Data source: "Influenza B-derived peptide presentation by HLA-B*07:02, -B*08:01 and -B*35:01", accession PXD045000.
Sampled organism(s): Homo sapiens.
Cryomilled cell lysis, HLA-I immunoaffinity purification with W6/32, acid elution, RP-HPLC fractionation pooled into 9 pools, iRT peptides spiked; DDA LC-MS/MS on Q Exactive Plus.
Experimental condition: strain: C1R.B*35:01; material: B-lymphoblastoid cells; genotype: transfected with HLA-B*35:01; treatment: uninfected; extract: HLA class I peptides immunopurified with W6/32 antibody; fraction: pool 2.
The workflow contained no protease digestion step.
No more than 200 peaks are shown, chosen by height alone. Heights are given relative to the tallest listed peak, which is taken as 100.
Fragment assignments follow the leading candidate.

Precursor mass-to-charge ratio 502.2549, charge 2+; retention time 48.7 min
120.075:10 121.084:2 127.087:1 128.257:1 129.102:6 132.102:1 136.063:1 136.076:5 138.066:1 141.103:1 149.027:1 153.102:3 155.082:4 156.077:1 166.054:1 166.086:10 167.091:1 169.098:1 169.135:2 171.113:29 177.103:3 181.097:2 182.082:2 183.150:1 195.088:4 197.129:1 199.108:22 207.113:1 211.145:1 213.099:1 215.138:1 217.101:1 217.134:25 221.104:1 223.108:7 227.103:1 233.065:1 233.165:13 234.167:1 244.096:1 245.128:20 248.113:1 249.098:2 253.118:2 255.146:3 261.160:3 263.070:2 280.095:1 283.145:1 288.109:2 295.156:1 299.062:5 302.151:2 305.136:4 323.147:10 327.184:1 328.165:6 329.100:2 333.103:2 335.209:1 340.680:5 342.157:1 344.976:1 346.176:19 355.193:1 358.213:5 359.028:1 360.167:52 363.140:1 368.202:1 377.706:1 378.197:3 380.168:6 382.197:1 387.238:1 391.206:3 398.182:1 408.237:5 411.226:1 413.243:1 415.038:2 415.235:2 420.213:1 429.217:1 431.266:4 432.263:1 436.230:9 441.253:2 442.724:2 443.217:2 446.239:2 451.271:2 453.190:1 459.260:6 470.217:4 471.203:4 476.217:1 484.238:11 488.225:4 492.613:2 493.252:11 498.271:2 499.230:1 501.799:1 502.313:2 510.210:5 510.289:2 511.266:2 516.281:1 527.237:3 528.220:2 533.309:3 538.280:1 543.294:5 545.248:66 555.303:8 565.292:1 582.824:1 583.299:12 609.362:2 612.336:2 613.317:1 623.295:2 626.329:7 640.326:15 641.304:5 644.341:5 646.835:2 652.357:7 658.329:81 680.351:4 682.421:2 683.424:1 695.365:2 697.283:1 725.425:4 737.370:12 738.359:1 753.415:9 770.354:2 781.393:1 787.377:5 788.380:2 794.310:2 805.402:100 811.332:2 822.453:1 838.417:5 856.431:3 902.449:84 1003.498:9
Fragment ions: y1 = 166.09; y2 = 223.11; y3 = 360.17; y4 = 488.23; y5 = 545.25; y6 = 658.33; y7 = 805.40; y8 = 902.45; b2 = 199.11; b3 = 346.18; b4 = 459.26; b5 = 516.28; b6 = 644.34; b7 = 781.39; b7++ = 391.21; b8 = 838.42; y3-H2O = 342.16; y4-H2O = 470.22; y4-NH3 = 471.20; y5-NH3 = 528.22; y6-NH3 = 641.30; y8-NH3++ = 443.22; b2-H2O = 181.10; b3-H2O = 328.17; b4-H2O = 441.25; b5-H2O = 498.27; b6-H2O = 626.33; b7-H2O++ = 382.20; a2 = 171.11; a4 = 431.27; parent-H2O++ = 493.25; parent = 1003.50; int. HG-CO = 167.09; int. HG = 195.09; int. PF-CO = 217.13; int. FL-CO = 233.17; int. PF = 245.13; int. FL = 261.16; int. GQH = 323.15; int. PFL = 358.21; int. GQHG = 380.17; int. PFLG = 415.24; int. LGQH = 436.23; int. FLGQ = 446.24; int. PFLGQ = 543.29; int. PFLGQH = 680.35; int. FL-CO isotope = 234.17
Possible sequences:
- TPFLGQHGF - very high, 99%
Precursor error: +2.9 ppm; Explained intensity: 72%; Cleavages seen: 8 of 8; From protein: YTH domain-containing family protein 2 (YTHDF2, Q9Y5A9); Position in protein: 114-122; Species: Homo sapiens; Precursor neutral mass: 1002.495 Da; Order taken from the database: none